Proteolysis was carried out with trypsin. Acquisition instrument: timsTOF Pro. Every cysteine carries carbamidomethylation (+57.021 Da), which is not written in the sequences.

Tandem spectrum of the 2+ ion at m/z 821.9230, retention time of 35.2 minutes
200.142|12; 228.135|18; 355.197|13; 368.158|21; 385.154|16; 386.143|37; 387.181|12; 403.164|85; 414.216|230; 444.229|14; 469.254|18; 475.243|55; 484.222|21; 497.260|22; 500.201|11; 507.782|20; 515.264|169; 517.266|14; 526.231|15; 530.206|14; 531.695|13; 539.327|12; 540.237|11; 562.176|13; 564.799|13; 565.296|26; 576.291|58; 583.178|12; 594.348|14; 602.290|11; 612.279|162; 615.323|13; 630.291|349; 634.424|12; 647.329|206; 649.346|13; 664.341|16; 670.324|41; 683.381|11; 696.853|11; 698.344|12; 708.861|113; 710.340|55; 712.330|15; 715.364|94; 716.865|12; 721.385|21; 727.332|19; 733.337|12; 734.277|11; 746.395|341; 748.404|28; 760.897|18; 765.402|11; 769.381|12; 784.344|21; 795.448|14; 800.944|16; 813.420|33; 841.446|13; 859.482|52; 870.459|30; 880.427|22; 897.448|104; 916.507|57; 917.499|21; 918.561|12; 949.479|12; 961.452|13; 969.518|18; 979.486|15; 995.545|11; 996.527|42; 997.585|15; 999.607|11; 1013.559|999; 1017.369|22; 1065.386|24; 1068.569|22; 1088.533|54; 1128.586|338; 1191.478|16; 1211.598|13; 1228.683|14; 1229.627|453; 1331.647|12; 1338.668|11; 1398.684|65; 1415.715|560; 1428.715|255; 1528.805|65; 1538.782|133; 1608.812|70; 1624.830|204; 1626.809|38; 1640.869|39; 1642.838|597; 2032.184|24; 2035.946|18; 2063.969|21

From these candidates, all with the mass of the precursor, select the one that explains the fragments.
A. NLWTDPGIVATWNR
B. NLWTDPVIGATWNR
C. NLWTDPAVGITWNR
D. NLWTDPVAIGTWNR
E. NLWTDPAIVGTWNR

Option A. Per candidate, the matched b and y ions number 19 for A, 17 for B, 17 for C, 17 for D and 15 for E.

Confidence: near certain
Annotated peaks:
* 475.243 = y3
* 576.291 = y4
* 647.329 = y5
* 746.395 = y6
* 859.482 = y7
* 916.507 = y8
* 1013.559 = y9
* 1128.586 = y10
* 564.799 = y10(2+)
* 1229.627 = y11
* 615.323 = y11(2+)
* 1415.715 = y12
* 1528.805 = y13
* 228.135 = b2
* 414.216 = b3
* 515.264 = b4
* 630.291 = b5
* 897.448 = b8
* 996.527 = b9
* 995.545 = y9-H2O
* 1398.684 = y12-NH3
* 612.279 = b5-H2O
* 880.427 = b8-NH3
* 979.486 = b9-NH3
* 200.142 = a2
* 813.420 = precursor-NH3(2+)
* 1642.838 = precursor
* 385.154 = internal-WTD-H2O
* 403.164 = internal-WTD